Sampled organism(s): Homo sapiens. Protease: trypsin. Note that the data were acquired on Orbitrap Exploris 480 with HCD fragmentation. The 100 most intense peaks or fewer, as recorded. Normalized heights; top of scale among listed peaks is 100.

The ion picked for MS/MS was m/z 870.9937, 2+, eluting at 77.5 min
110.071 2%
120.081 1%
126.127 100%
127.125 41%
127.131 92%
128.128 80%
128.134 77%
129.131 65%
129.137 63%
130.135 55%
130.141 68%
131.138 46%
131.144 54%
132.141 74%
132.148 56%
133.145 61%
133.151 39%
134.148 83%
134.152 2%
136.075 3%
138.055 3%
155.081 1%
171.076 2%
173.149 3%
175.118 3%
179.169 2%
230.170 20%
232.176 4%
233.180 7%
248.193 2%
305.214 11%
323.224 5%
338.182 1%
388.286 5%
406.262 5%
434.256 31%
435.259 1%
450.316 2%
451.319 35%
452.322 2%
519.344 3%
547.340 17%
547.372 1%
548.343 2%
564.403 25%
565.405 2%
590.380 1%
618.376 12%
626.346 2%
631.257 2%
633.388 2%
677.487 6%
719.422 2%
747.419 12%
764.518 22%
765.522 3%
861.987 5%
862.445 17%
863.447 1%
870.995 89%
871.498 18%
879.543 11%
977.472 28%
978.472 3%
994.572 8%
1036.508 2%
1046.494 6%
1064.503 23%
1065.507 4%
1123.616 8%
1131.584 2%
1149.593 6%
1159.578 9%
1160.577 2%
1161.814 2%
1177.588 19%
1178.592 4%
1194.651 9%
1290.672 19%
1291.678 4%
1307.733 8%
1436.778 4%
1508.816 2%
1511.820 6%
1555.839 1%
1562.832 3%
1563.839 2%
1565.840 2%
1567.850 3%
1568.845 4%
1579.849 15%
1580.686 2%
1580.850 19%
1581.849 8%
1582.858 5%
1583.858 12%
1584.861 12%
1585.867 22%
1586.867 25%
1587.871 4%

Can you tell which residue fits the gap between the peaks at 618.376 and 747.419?
For a gap of 129.043, the match is glutamate (E), with residue mass 129.043.

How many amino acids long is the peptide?
Number of residues: 10.

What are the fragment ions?
126.127 = reporter, 127.131 = reporter, 870.995 = prec++, 134.148 = reporter, 128.128 = reporter, 128.134 = reporter, 132.141 = reporter, 130.141 = reporter, 129.131 = reporter, 129.137 = reporter, 133.145 = reporter, 132.148 = reporter, 130.135 = reporter, 131.144 = reporter, 131.138 = reporter, 127.125 = reporter, 133.151 = reporter, 451.319 = y1, 434.256 = b1, 977.472 = b6, 564.403 = y2, 1064.503 = b7, 764.518 = y4, 1177.588 = b8, 1290.672 = b9, 871.498 = prec++ 13C, 862.445 = b5, 547.340 = b2, 618.376 = b3, 747.419 = b4, 305.214 = whole tag, 879.543 = y5, 1194.651 = y8, 1159.578 = b8-H2O, 1307.733 = y9, 1123.616 = y7, 994.572 = y6, 1149.593 = a8, 677.487 = y3, 1046.494 = b7-H2O, 861.987 = prec-H2O++, 406.262 = a1, 1065.507 = b7 13C, 1178.592 = b8 13C, 1291.678 = b9 13C, 519.344 = a2, 978.472 = b6 13C, 765.522 = y4 13C, 452.322 = y1 13C, 719.422 = a4, 565.405 = y2 13C, 134.152 = reporter, 1036.508 = a7, 1160.577 = b8-H2O 13C, 548.343 = b2 13C, 590.380 = a3, 863.447 = b5 13C, 547.372 = y2-NH3, 435.259 = b1 13C

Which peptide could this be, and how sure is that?
[TMTpro]-ELAEDDSILK[TMTpro]
Confidence in the match: 99%